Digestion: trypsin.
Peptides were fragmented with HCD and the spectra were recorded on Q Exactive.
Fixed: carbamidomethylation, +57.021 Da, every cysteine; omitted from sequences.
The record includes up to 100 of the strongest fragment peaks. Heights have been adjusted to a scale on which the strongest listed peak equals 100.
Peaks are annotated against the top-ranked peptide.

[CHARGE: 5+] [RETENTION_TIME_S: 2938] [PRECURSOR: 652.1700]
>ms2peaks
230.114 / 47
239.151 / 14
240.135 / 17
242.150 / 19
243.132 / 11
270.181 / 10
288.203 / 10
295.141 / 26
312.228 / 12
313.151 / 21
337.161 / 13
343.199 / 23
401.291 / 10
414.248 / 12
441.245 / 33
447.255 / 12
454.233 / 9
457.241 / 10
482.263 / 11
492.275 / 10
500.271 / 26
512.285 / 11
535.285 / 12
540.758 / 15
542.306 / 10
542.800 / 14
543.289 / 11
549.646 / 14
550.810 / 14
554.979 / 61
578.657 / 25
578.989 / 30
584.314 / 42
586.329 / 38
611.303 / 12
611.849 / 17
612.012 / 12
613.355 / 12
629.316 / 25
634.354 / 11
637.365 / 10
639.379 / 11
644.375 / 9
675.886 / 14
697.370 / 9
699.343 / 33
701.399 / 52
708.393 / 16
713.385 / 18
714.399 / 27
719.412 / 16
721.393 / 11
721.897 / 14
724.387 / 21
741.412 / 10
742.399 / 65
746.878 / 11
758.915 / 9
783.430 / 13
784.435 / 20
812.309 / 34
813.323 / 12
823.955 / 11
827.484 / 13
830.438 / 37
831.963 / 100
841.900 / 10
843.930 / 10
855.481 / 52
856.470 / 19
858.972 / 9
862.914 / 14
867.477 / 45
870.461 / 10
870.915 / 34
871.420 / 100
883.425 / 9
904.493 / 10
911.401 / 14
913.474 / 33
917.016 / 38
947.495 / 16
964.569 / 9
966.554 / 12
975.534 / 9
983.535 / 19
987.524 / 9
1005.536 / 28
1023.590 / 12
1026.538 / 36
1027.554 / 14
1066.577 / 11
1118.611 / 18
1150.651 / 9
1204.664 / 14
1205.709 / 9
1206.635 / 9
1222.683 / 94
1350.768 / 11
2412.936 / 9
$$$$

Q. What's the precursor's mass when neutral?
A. In daltons, 3255.814, from (m/z − 1.00728) × 5.

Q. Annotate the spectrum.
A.
- 447.255: y4
- 584.314: y5
- 699.343: y6
- 913.474: y8
- 457.241: y8^2+
- 1222.683: y11
- 611.849: y11^2+
- 1350.768: y12
- 675.886: y12^2+
- 783.430: y14^2+
- 831.963: y15^2+
- 554.979: y15^3+
- 867.477: y16^2+
- 578.657: y16^3+
- 917.016: y17^2+
- 966.554: y18^2+
- 243.132: b2
- 500.271: b4
- 629.316: b5
- 742.399: b6
- 855.481: b7
- 983.535: b8
- 492.275: b8^2+
- 542.800: b9^2+
- 1204.664: y11-H2O
- 858.972: y16-NH3^2+
- 482.263: b4-H2O
- 611.303: b5-H2O
- 724.387: b6-H2O
- 1066.577: b9-H2O
- 714.399: a6
- 827.484: a7
- 230.114: QT internal
- 242.150: LQ internal
- 270.181: VVA internal
- 295.141: PSQ-H2O internal
- 312.228: LVV internal
- 313.151: PSQ internal
- 337.161: HQA internal
- 343.199: LQT internal
- 441.245: PSQK internal
- 637.365: PSQKPV internal
- 578.989: y16^3+ isotope

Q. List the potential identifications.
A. LEKEELLQTQLVVAPSQKPVITIDHQATK 99%

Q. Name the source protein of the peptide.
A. Coilin (COIL, Q8RWK8), residues 277 to 305.

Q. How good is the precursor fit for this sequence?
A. The error is +1.8 ppm, given a calculated m/z of 652.1688.

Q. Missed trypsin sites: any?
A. The count is 1, after K3.

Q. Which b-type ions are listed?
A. b2, b4, b5, b6, b7, b8 and b9.